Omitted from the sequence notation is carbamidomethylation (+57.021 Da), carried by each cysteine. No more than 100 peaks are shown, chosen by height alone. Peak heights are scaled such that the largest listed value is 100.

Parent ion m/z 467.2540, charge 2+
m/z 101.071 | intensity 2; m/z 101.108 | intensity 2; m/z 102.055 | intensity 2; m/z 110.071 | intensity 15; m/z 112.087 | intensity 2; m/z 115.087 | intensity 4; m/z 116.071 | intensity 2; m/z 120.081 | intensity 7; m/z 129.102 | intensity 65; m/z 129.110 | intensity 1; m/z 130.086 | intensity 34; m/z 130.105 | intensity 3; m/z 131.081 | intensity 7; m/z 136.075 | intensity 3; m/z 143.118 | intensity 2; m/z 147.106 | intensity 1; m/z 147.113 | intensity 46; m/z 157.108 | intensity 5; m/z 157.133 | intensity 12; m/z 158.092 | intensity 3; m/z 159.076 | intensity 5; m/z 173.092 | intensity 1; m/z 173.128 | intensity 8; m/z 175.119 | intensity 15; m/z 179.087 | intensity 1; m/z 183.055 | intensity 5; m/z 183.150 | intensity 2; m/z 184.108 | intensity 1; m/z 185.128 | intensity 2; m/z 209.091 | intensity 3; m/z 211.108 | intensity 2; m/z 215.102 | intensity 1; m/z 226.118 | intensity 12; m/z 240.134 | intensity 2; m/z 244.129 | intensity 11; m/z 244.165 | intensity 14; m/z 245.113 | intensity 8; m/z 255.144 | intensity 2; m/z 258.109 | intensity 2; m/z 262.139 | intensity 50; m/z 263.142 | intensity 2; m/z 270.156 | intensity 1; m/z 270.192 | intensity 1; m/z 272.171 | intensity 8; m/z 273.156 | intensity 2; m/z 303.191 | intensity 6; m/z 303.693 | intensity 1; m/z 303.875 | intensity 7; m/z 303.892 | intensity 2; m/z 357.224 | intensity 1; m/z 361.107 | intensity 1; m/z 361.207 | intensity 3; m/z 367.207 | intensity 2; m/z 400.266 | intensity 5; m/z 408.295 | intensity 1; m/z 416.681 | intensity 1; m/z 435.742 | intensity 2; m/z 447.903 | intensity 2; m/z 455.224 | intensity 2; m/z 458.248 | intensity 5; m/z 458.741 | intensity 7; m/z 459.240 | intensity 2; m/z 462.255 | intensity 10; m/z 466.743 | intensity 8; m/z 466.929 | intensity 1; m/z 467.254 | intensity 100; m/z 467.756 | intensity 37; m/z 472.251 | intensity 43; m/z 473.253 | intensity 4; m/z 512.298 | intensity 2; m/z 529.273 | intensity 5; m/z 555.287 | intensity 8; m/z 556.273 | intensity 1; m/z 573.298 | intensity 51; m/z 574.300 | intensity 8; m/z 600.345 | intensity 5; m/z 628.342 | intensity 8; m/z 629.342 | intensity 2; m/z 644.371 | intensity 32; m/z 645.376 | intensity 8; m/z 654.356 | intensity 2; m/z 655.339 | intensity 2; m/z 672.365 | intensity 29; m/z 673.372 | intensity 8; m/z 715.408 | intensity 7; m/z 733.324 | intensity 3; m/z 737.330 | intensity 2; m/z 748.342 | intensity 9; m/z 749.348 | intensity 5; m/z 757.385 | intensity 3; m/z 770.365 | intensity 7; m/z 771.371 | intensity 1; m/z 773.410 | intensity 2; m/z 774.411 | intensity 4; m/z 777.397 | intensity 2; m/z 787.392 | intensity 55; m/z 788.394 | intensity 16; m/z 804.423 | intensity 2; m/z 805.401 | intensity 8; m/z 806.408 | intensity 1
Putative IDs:
  RLSDTVDK, 99%
Monoisotopic mass: 932.4927 Da; Bonds covered: 7 of 7; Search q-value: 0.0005; From protein: Liprin-alpha-1 (PPFIA1, Q13136); Measured neutral mass: 932.493 Da; Order taken from the database: none
What each peak is: immonium K = 101.108; immonium R-NH3 = 112.087; y1-H2O = 129.102; y1-NH3 = 130.086; y1-H2O isotope = 130.105; y1 = 147.113; int(VD) = 215.102; y2-H2O = 244.129; y2-NH3 = 245.113; y2 = 262.139; y2 isotope = 263.142; b2 = 270.192; b3 = 357.224; y3 = 361.207; b4-NH3 = 455.224; prec-H2O 2+ = 458.248; prec-NH3 2+ = 458.741; prec-NH3 2+ isotope = 459.240; y4 = 462.255; prec 2+ = 467.254; prec 2+ isotope = 467.756; b4 = 472.251; b4 isotope = 473.253; b5-H2O = 555.287; b5-NH3 = 556.273; b5 = 573.298; b5 isotope = 574.300; a6 = 644.371; a6 isotope = 645.376; b6-H2O = 654.356; b6-NH3 = 655.339; b6 = 672.365; b6 isotope = 673.372; b7-NH3 = 770.365; b7-NH3 isotope = 771.371; y7 = 777.397; b7 = 787.392; b7 isotope = 788.394

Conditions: Sample species: Homo sapiens. Conditions of this sample: material: right atrium biopsy; clinical group: mitral valve regurgitation; fraction: 7. Digestion protease: trypsin. The mass spectrometer used was Q Exactive, with HCD as the fragmentation method.